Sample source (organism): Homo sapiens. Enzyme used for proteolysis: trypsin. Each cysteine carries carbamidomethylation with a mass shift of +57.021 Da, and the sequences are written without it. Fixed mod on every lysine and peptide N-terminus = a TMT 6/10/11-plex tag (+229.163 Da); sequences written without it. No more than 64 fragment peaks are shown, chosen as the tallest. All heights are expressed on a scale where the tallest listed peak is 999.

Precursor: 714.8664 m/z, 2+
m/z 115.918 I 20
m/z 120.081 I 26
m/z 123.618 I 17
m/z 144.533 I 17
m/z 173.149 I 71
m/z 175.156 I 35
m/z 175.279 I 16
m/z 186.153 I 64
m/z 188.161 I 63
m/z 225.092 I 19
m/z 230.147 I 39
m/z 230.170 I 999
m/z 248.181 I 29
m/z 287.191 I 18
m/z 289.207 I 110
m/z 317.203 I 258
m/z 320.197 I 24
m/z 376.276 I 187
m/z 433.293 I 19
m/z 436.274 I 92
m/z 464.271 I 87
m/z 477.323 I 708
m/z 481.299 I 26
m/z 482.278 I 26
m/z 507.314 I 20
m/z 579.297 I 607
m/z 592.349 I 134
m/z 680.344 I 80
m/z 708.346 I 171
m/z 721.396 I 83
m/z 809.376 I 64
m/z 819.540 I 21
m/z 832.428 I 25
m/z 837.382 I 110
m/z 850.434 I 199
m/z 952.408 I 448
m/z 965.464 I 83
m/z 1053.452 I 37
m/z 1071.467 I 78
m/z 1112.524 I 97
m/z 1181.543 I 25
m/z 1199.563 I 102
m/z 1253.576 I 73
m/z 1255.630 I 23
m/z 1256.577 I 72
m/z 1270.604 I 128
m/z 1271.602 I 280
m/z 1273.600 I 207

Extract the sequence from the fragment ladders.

From precursor m/z 714.8664 and charge 2+, the neutral mass comes to 1427.718 Da.

y-ion series, C-terminus onward, starting at 19.018 (water plus a proton):
y1 376.276: +357.258 = K(+229.16)
y2 477.323: +101.047 = T
y3 592.349: +115.026 = D
y4 721.396: +129.047 = E
y5 850.434: +129.038 = E
y6 965.464: +115.030 = D
y7 1112.524: +147.060 = F
From: last y ion; to: whole peptide (MH+); difference: 316.20 = S with the terminal +229.16

With a proton (1.007) as the starting point, the b ladder from the N-terminus reads:
b1 317.203: +316.196 = S with the terminal +229.16
b2 464.271: +147.068 = F
b3 579.297: +115.026 = D
b4 708.346: +129.049 = E
b5 837.382: +129.036 = E
b6 952.408: +115.026 = D
b7 1053.452: +101.044 = T
Taking water and the last b ion from MH+ leaves 357.26 = K(+229.16)

Record: peptide SFDEEDTK, matched; mass 1427.719 Da, calculated.

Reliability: 0.99
Labelled peaks: 230.17 -> tag ion, 477.32 -> y2, 579.30 -> b3, 952.41 -> b6, 317.20 -> b1, 850.43 -> y5, 376.28 -> y1, 708.35 -> b4, 592.35 -> y3, 837.38 -> b5, 289.21 -> a1, 1112.52 -> y7, 436.27 -> a2, 464.27 -> b2, 721.40 -> y4, 965.46 -> y6, 680.34 -> a4, 1053.45 -> b7, 120.08 -> F immonium, 832.43 -> y5-H2O